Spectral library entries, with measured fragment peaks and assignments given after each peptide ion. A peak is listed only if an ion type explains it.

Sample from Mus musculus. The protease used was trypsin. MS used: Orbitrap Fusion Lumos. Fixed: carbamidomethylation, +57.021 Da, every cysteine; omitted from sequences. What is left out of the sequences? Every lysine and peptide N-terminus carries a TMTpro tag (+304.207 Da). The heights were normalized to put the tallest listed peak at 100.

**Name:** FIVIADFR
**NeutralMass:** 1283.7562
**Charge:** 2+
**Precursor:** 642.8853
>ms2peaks
120.081:18 <imm F>
158.092:5 <y1-NH3>
175.119:19 <y1>
305.161:9 <y2-NH3>
305.215:16 <tag ion>
322.188:100 <y2>
424.288:7 <a1>
452.283:24 <b1>
565.367:17 <b2>
664.436:18 <b3>
777.519:4 <b4>
963.583:8 <b6>
1284.765:9 <prec>
//
Match probability: 99%